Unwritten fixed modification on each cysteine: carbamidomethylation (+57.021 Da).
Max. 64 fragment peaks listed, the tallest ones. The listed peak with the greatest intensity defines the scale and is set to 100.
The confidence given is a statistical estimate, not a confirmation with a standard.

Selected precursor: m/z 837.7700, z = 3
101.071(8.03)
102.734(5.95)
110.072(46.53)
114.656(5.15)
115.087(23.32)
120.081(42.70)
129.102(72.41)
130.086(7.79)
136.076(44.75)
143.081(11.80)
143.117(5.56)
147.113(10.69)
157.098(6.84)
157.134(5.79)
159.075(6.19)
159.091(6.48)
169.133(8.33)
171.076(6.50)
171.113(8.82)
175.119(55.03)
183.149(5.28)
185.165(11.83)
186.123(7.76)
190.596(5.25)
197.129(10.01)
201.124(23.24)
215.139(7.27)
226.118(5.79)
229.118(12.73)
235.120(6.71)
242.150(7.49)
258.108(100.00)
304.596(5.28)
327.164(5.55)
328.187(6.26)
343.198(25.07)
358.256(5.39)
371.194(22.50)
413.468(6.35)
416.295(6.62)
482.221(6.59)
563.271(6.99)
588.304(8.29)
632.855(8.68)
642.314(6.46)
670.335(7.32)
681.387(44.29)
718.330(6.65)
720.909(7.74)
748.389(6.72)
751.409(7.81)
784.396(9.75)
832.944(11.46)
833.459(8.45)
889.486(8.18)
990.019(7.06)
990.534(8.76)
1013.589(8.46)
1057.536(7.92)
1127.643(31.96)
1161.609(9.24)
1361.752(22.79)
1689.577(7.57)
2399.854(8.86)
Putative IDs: {"AADLVEALYGM[+15.9949]PHNNQEIILKR": "high"}
Theoretical neutral mass: 2510.2951 Da; Precursor mass error: -2.8 ppm; Observed mass: 2510.288 Da
Peak assignments:
mz,ion
175.119,y1
416.295,y3
1127.643,y9
632.855,y10^2
1361.752,y11
681.387,y11^2
143.081,b2
258.108,b3
371.194,b4
670.335,b7
115.087,a2
343.198,a4
201.124,int DL-CO
229.118,int DL
235.120,int PH
328.187,int DLV
101.071,imm. Q
110.072,imm. H
136.076,imm. Y

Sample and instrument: This sample is of Homo sapiens origin. Recorded for this sample: material: primary fibroblasts; treatment: untreated control; extract: nuclear protein fraction; method: LC-MS/MS Q Exactive, data-dependent, label-free. Digestion protease: trypsin. Spectra were acquired by HCD fragmentation.